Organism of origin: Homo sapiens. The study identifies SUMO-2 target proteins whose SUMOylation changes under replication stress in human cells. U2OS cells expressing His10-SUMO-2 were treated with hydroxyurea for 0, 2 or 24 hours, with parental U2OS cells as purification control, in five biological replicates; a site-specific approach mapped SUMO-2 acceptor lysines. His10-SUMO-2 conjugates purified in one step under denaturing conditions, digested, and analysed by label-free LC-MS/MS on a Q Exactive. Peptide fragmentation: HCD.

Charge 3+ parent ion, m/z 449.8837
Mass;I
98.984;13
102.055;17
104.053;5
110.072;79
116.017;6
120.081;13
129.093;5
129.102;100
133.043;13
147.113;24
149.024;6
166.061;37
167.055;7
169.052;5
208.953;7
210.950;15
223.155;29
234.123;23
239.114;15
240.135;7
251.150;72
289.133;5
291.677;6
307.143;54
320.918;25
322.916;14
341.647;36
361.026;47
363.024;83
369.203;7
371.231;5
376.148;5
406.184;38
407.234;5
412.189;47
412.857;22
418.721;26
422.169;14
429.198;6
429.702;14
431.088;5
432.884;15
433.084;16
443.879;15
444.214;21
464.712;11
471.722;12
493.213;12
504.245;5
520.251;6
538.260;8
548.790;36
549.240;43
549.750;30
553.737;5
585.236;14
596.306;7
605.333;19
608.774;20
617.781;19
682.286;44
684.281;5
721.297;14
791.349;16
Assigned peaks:
y1 +K 147.113
y2 +C[+57.0215] 307.143
y3 +D 422.169
y4 +Y 585.236
y5 +P 682.286
y5(2+) 341.647
y10(2+) 617.781
y10(3+) 412.189
b2 +IH 251.150
b5 +TGE 538.260
y1-H2O 129.102
y2-H2O 289.133
y10-H2O(2+) 608.774
b5-H2O 520.251
a2 223.155
prec-H2O(3+) 443.879
prec-NH3(3+) 444.214
int. PYD 376.148
int. KPYD 504.245
immonium E 102.055
immonium H 110.072
immonium C(cam) 133.043
Peptide call: IHTGEKPYDC[+57.0215]K [likely]; alternatively IHTGEKPYN[+0.9840]C[+57.0215]K [long shot]
The fragments do not clearly separate these candidates.
Precursor neutral mass: 1346.629 Da